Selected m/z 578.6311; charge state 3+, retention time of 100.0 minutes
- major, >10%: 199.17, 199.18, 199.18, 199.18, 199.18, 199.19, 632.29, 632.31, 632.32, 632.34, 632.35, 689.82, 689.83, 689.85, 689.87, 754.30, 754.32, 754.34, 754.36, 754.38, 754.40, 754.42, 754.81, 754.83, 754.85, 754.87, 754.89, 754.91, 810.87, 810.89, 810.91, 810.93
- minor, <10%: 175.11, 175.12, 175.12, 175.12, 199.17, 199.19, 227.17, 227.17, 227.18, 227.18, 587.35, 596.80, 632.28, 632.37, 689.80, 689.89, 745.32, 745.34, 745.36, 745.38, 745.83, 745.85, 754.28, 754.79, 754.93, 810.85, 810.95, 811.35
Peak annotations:
m/z 175.12: y1 +R
m/z 587.35: y5
m/z 596.80: y10++
m/z 632.32: y11++ +A
m/z 689.83: y12++ +D
m/z 754.36: y13++ +E
m/z 810.91: y14++ +I
m/z 227.18: b2 +II
m/z 745.36: y13-H2O++
m/z 745.85: y13-NH3++
m/z 199.18: a2
Peptide: IIEDANGYRDEVIAR (prob. 0.99)
Modified residues: none
Molecular formula: C74H120N22O26
Monoisotopic mass: 1732.8744 Da
Precursor mass error: -1.7 ppm
Share of listed intensity explained: 21%
Bond coverage: 7 of 14
Protein match: Protein HflK (hflK, Q88DD5)
Protein positions: 289-303
Protein's organism: Pseudomonas putida

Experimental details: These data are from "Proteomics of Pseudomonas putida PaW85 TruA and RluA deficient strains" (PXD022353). Sampled organism(s): Pseudomonas putida KT2440. Conditions of this sample: strain: PaW85 (KT2440 isogenic); material: whole cells; genotype: rluA deletion; medium: M9 glucose + casamino acids; time: mid-log phase. The protein sample was treated with trypsin for digestion. The mass spectrometer was LTQ Orbitrap XL.